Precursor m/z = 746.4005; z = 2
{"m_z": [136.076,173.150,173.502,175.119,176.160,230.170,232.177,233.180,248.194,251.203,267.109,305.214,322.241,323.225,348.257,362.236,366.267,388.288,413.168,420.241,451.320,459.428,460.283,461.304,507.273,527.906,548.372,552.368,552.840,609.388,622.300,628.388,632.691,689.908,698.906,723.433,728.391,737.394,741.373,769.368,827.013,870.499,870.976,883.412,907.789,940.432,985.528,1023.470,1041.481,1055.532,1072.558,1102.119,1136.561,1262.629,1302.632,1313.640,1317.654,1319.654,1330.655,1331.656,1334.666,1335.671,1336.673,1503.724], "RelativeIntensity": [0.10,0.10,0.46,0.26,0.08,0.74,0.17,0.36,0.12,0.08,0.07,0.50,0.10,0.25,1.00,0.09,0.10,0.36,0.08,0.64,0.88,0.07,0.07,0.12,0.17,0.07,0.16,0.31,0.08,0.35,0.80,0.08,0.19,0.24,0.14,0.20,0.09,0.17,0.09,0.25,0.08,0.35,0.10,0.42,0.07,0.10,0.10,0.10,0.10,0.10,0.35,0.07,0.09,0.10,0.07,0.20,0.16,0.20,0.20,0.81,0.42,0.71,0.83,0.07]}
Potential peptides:
1. [TMTpro]-DSDFNGTK[TMTpro] - 99%
Modified residues: a TMTpro tag on the N-terminus and a TMTpro tag on K8; Calculated mass: 1490.7862 Da; Bond coverage: 7 of 7; Stretches of unproven order: none
Annotated peaks:
305.21,whole tag
420.24,b1
451.32,y1
507.27,b2
552.37,y2
609.39,y3
622.30,b3
723.43,y4
737.39,precursor-18^2
741.37,a4
769.37,b4
870.50,y5
883.41,b5
940.43,b6
985.53,y6
1023.47,b7-18
1041.48,b7
1055.53,y7-17
1072.56,y7

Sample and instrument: Organism(s): Rattus norvegicus. The enzyme used for digestion was trypsin. MS2 spectra: HCD, acquired on Orbitrap Fusion.